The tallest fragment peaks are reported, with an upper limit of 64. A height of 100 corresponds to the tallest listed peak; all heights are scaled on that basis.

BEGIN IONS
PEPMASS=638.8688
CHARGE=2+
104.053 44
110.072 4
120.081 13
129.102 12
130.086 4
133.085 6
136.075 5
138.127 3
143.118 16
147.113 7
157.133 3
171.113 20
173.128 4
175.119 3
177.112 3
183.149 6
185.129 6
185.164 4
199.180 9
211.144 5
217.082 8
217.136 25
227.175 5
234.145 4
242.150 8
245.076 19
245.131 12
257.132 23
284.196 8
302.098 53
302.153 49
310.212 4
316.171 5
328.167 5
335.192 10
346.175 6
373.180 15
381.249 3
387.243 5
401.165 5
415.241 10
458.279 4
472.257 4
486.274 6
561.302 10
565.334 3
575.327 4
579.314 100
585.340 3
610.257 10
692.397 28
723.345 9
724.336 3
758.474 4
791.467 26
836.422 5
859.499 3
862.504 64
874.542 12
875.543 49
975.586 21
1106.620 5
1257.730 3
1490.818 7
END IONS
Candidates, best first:
- GLMIAVIPFTSK: secure
Molecular formula: C60H101N13O15S; Bonds covered: 9 of 11; Precursor neutral mass: 1275.723 Da; Stretches of unproven order: G1-L2, P8-F9
Assigned peaks: immonium M 104.053, immonium F 120.081, y1-H2O 129.102, y1-NH3 130.086, a2 143.118, y1 147.113, int. IA-CO 157.133, b2 171.113, int. IP-CO 183.149, int. IA 185.129, int. IP 211.144, int. LM-CO 217.136, y2 234.145, int. LM 245.131, int. IAV 284.196, b3 302.153, int. VIP 310.212, int. MIA 316.171, int. PFT-H2O 328.167, y3 335.192, int. PFT 346.175, int. AVIP 381.249, a4 387.243, b4 415.241, a5 458.279, b5 486.274, y5-H2O 561.302, y5 579.314, b6 585.340, y6 692.397, y7 791.467, y8 862.504, y9 975.586, y10 1106.620

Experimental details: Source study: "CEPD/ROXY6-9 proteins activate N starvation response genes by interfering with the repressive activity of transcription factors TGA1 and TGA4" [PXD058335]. Sample: Arabidopsis thaliana. Roots labeled with 150 µM biotin for 1 h; streptavidin bead enrichment of biotinylated proteins, SDS-PAGE in-gel trypsin digest, C18 StageTip cleanup; nanoLC-MS/MS on Q Exactive HF, DDA top10 HCD. Conditions of this sample: strain: Col-0; material: root; treatment: biotin 150 µM, 1 h; extract: streptavidin pull-down of biotinylated proteins. The peptides come from proteins digested with trypsin. Spectrometer: Q Exactive HF. Fragment peaks have been charge-reduced to 1+ wherever their charge could be determined.